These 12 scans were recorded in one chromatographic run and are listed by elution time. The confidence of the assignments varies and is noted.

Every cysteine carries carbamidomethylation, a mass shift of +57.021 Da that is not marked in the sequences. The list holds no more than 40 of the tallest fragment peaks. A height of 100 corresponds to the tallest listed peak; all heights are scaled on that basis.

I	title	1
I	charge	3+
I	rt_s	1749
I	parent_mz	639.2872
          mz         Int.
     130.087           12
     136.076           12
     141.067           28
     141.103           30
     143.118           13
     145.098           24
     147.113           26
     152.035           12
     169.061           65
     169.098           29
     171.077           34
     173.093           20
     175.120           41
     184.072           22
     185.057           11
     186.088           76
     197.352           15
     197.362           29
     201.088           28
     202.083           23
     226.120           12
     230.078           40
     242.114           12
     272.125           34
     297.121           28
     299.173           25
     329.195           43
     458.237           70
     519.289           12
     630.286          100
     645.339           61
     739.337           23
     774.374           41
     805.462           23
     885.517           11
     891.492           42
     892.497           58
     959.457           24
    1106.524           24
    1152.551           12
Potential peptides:
1) NDSDPAYGQQGHPNTWK picked at isotope +1 (80%)
Precursor neutral mass: 1914.840 Da (M+1 peak)
Assigned peaks:
* 147.113 = y1
* 645.339 = y5
* 1152.551 = y10
* 230.078 = b2
* 130.087 = y1-NH3
* 202.083 = a2
* 136.076 = Imm-Y

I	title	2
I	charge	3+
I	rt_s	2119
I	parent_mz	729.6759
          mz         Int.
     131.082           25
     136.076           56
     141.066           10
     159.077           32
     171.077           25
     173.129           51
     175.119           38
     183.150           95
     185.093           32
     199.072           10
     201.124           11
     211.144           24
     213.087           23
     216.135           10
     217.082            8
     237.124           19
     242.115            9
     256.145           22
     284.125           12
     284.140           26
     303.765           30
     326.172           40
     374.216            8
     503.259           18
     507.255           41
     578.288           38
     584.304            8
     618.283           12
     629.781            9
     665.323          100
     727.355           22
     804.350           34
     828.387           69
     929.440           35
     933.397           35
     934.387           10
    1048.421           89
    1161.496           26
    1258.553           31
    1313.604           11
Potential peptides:
1) ASESSKPWPDATTYSASSASR picked at isotope +1 (90%)
Formula: C92H140N26O36
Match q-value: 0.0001
Precursor neutral mass: 2186.006 Da (M+1 peak)
Order not fixed by the main ion series: A1-S2, E3-W8, P9-T12, S17-S20
Assigned peaks:
* 175.119 = y1
* 507.255 = y5
* 578.288 = y6
* 665.323 = y7
* 828.387 = y8
* 929.440 = y9
* 1313.604 = y13
* 159.077 = b2
* 141.066 = b2-H2O
* 131.082 = a2
* 284.125 = int(PDA)
* 136.076 = Imm-Y

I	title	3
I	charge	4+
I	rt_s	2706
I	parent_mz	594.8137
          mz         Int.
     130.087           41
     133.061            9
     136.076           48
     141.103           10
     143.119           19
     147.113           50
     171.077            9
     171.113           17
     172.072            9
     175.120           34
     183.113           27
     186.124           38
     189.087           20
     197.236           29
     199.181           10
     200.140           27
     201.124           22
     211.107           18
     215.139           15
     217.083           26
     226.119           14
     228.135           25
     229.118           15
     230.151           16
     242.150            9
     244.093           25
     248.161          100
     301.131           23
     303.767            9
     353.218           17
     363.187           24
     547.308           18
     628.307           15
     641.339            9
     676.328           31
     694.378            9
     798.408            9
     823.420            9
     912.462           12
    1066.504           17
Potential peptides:
1) INGLENRVEVGKDQEFAIDTK picked at isotope +1 (85%)
Formula: C102H167N29O36
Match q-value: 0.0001
Precursor neutral mass: 2375.226 Da (M+1 peak)
Order not fixed by the main ion series: I1-N2, G3-K12, D13-Q14, A17-I18
Assigned peaks:
* 147.113 = y1
* 248.161 = y2
* 363.187 = y3
* 547.308 = y5
* 694.378 = y6
* 823.420 = y7
* 1066.504 = y9
* 228.135 = b2
* 130.087 = y1-NH3
* 230.151 = y2-H2O
* 211.107 = b2-NH3
* 200.140 = a2
* 143.119 = int(GL-CO)
* 171.113 = int(GL)
* 172.072 = int(NG)
* 186.124 = int(GK)
* 189.087 = int(DT-CO)
* 201.124 = int(VE-CO)
* 217.083 = int(DT)
* 229.118 = int(VE)
* 244.093 = int(EN)

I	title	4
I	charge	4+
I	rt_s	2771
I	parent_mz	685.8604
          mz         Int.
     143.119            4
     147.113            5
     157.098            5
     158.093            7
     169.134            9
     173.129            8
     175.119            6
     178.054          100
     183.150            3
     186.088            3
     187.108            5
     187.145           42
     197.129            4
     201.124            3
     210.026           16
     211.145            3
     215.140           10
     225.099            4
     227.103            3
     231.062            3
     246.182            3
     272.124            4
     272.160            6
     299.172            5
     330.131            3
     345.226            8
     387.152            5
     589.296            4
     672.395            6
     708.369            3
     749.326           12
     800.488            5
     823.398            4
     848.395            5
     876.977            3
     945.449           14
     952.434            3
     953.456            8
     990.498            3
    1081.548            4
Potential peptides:
1) TLGVDDVTGEPLVQREDDKPETVVK picked at isotope +1 (90%)
Formula: C117H195N31O44
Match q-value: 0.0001
Precursor neutral mass: 2739.412 Da (M+1 peak)
Order not fixed by the main ion series: T1-L2, V4-E10, P11-D18, P20-T22
Assigned peaks:
* 147.113 = y1
* 246.182 = y2
* 173.129 = y3 2+
* 672.395 = y6
* 800.488 = y7
* 876.977 = y15 2+
* 215.140 = b2
* 272.160 = b3
* 197.129 = b2-H2O
* 187.145 = a2
* 272.124 = int(GVD)
* 330.131 = int(VDD)
* 387.152 = int(GVDD)

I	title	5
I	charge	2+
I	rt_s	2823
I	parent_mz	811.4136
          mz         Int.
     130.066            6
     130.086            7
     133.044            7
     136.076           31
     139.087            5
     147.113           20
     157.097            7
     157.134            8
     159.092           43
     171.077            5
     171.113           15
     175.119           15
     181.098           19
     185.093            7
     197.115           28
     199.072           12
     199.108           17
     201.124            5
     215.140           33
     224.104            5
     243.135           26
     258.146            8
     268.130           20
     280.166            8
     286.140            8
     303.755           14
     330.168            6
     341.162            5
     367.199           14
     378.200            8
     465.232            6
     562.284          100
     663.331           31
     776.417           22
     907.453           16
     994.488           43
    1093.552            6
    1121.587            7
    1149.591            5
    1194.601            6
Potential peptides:
1) LESPTVSMLTPSSSGK picked at isotope +1 (99%)
Formula: C68H117N17O26S
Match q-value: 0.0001
Precursor neutral mass: 1620.813 Da (M+1 peak)
Order not fixed by the main ion series: L1-E2, S13-G15
Assigned peaks:
* 147.113 = y1
* 378.200 = y4
* 465.232 = y5
* 562.284 = y6
* 663.331 = y7
* 776.417 = y8
* 907.453 = y9
* 994.488 = y10
* 1093.552 = y11
* 1194.601 = y12
* 243.135 = b2
* 330.168 = b3
* 130.086 = y1-NH3
* 215.140 = a2
* 157.097 = int(SP-CO)
* 171.113 = int(PT-CO)
* 181.098 = int(PT-H2O)
* 185.093 = int(SP)
* 199.108 = int(PT)
* 201.124 = int(TV)
* 268.130 = int(SPT-H2O)
* 286.140 = int(SPT)

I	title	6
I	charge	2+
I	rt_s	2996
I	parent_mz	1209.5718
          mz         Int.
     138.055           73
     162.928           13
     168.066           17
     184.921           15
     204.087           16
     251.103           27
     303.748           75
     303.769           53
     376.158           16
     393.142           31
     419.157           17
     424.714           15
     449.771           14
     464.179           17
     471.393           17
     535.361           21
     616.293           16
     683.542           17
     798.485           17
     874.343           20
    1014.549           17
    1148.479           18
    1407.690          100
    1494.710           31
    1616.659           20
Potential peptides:
1) DYNASASTISPPSSMEEDKFIK picked at isotope +1 (60%)
Precursor neutral mass: 2417.129 Da (M+1 peak)
Assigned peaks:
* 535.361 = y4
* 1407.690 = y12
* 1494.710 = y13
* 393.142 = b3
* 464.179 = b4
* 251.103 = a2

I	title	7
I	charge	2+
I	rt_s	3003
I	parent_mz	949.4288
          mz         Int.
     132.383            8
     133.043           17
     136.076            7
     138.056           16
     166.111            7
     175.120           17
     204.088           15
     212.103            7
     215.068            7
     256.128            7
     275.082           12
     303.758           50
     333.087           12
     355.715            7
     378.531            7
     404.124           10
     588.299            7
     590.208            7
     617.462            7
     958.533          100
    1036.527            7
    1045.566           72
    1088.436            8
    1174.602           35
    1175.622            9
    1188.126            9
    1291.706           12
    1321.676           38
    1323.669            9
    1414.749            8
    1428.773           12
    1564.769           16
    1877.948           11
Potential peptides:
1) N(deam)GCGGEFESPASSTQVLR picked at isotope +1 (90%)
Formula: C77H121N23O31S
Precursor neutral mass: 1896.843 Da (M+1 peak)
Order not fixed by the main ion series: N1-C3, G4-E6, P10-L17
Assigned peaks:
* 175.120 = y1
* 958.533 = y9
* 1045.566 = y10
* 1174.602 = y11
* 1321.676 = y12
* 1564.769 = y15
* 333.087 = b3
* 256.128 = int(SPA)
* 275.082 = int(GCG)
* 404.124 = int(CGGE)
* 133.043 = Imm-C(cam)

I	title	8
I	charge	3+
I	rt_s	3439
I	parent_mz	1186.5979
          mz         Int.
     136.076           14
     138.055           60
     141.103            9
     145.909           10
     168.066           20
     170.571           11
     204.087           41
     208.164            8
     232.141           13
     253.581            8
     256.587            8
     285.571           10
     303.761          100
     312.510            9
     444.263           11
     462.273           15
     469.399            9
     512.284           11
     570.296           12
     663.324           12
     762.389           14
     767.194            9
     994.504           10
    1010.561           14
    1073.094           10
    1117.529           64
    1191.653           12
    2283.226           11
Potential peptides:
1) VYKAPEEPSIQVNAVGISVNSQEPEEVATCVGR picked at isotope +1 (55%)
Precursor neutral mass: 3556.772 Da (M+1 peak)
Assigned peaks:
* 232.141 = y2
* 663.324 = y6
* 762.389 = y7
* 1117.529 = y10
* 462.273 = b4
* 444.263 = b4-H2O
* 136.076 = Imm-Y

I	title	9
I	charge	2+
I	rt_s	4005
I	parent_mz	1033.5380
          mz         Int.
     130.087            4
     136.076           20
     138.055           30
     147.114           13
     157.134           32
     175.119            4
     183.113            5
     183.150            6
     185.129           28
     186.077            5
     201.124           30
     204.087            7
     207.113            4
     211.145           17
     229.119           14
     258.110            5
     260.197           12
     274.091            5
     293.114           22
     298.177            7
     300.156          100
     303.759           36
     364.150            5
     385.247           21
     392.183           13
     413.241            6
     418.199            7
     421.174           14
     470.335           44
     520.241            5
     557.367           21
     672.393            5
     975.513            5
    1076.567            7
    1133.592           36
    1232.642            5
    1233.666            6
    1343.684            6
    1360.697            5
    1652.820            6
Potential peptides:
1) AIDIYEQVGTTAMDSPLLK picked at isotope +1 (99%)
Formula: C91H149N21O31S
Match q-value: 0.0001
Precursor neutral mass: 2065.061 Da (M+1 peak)
Order not fixed by the main ion series: A1-I2, Y5-V8, T11-M13, P16-L17
Assigned peaks:
* 147.114 = y1
* 260.197 = y2
* 470.335 = y4
* 557.367 = y5
* 672.393 = y6
* 975.513 = y9
* 1076.567 = y10
* 1133.592 = y11
* 1652.820 = y15
* 185.129 = b2
* 300.156 = b3
* 413.241 = b4
* 130.087 = y1-NH3
* 1343.684 = y13-NH3
* 157.134 = a2
* 385.247 = a4
* 183.150 = int(PL-CO)
* 201.124 = int(ID-CO)
* 211.145 = int(PL)
* 229.119 = int(ID)
* 258.110 = int(EQ)
* 293.114 = int(YE)
* 298.177 = int(SPL)
* 392.183 = int(DIY)
* 421.174 = int(YEQ)
* 520.241 = int(YEQV)
* 136.076 = Imm-Y

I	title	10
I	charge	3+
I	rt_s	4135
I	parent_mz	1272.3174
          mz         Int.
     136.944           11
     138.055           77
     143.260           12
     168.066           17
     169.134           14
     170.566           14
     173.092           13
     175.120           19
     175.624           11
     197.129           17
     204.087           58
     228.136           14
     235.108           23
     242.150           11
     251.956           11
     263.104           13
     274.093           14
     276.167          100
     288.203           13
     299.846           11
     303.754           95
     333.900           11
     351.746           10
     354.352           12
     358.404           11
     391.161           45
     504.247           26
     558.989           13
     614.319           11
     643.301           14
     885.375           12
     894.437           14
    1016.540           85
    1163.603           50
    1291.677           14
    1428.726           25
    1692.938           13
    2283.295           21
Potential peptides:
1) DFQLFKDGVAQEPVQVGSPTIEHQFPLGAVTSDTR picked at isotope +1 (90%)
Formula: C170H261N45O55
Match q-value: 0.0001
Precursor neutral mass: 3813.930 Da (M+1 peak)
Order not fixed by the main ion series: D1-F2, F5-D7, G8-E22, P26-D33
Assigned peaks:
* 175.120 = y1
* 276.167 = y2
* 1016.540 = y10
* 1163.603 = y11
* 1291.677 = y12
* 1428.726 = y13
* 263.104 = b2
* 391.161 = b3
* 504.247 = b4
* 894.437 = b7
* 235.108 = a2
* 169.134 = int(PV-CO)
* 197.129 = int(PV)
* 228.136 = int(VQ)
* 242.150 = int(QL)

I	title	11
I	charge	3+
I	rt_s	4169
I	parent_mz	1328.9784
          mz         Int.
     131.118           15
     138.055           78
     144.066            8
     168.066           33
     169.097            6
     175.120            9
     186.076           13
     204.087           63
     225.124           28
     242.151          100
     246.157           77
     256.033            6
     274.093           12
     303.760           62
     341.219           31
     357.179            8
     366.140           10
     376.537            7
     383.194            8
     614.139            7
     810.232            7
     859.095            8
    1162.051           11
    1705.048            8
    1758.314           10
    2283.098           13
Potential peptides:
1) LQVEPAVDTSGIQCYGPGIEGQGVFREATTEFSVDAR picked at isotope +1 (45%)
2) LQVEPAVDTSGIQCYGPGIEGQ(deam)GVFREATTEFSVDAR (5%)
3) LQVEPAVDTSGIQ(deam)CYGPGIEGQGVFREATTEFSVDAR (5%)
Precursor neutral mass: 3983.913 Da (M+1 peak)
Assigned peaks (top candidate):
* 175.120 = y1
* 246.157 = y2
* 242.151 = b2
* 341.219 = b3
* 225.124 = b2-NH3
* 169.097 = int(PA)
* 357.179 = int(QVE)
* 383.194 = int(PAVD)

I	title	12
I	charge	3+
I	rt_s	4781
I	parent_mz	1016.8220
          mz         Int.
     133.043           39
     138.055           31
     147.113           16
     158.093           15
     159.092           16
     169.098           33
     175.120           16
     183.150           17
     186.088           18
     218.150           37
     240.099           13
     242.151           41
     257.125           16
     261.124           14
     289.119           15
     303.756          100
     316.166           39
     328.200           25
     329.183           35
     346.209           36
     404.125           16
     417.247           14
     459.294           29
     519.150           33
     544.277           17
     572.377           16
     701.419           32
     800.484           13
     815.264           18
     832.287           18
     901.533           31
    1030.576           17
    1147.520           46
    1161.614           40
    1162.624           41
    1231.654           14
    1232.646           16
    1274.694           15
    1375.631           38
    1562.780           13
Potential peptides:
1) CDQDAQNPLSGGLQGACLMETVELLQAK picked at isotope +2 (98%)
Formula: C125H208N36O46S3
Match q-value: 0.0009
Precursor neutral mass: 3047.444 Da (M+2 peak)
Order not fixed by the main ion series: C1-Q3, A5-N7, P8-Q14, G15-C17
Assigned peaks:
* 147.113 = y1
* 218.150 = y2
* 346.209 = y3
* 459.294 = y4
* 572.377 = y5
* 701.419 = y6
* 800.484 = y7
* 901.533 = y8
* 1030.576 = y9
* 1161.614 = y10
* 1274.694 = y11
* 1562.780 = y14
* 404.125 = b3
* 519.150 = b4
* 832.287 = b7
* 328.200 = y3-H2O
* 329.183 = y3-NH3
* 815.264 = b7-NH3
* 133.043 = a1
* 158.093 = int(QG-CO)
* 186.088 = int(QG)
* 242.151 = int(LQ)
* 257.125 = int(QGA)
* 1162.624 = y10 isotope

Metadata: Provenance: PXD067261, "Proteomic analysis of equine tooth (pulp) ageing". Sample origin: Equus caballus. Label-free proteomics of horse cheek tooth dental pulp to characterise protein changes with ageing and dental disease. Teeth came from mature adult, old healthy and diseased (apical infection) horses, with old healthy teeth as age-matched controls for disease. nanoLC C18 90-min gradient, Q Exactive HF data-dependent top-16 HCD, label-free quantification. Recorded for this sample: material: dental pulp of cheek tooth; extract: guanidine hydrochloride extract. The proteins were cleaved with trypsin. Source instrument: Q Exactive HF.